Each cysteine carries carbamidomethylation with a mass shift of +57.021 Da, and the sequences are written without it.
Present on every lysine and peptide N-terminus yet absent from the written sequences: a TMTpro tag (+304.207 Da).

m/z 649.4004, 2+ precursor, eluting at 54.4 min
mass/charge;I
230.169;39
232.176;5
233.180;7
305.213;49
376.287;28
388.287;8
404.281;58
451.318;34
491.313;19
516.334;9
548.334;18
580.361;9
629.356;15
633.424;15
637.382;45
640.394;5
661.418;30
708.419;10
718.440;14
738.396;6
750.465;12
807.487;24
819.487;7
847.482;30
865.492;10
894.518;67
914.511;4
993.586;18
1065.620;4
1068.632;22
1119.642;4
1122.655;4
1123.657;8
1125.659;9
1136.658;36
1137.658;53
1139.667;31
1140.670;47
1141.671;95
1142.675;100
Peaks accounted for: 305.213 -> cleaved tag, 376.287 -> a1, 404.281 -> b1, 451.318 -> y1, 491.313 -> b2, 548.334 -> b3, 580.361 -> y2, 633.424 -> a4, 637.382 -> y3, 640.394 -> p-H2O++, 661.418 -> b4, 718.440 -> b5, 750.465 -> y4, 807.487 -> y5, 819.487 -> a6, 847.482 -> b6, 894.518 -> y6
Candidate sequences: {"VSGLGEK": "99%"}
Modified residues: only the fixed ones | Molecular formula: C45[13C]14H102N10[15N]4O17 | Calculated mass: 1296.7898 Da | Mass error: -2.8 ppm | Intensity explained: 46% | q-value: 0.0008 | Species: Homo sapiens | Precursor neutral mass: 1296.786 Da | Stretches of unproven order: none

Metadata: Organism of origin: Homo sapiens. Enzyme used for proteolysis: trypsin. Measured on Orbitrap Exploris 480 (HCD).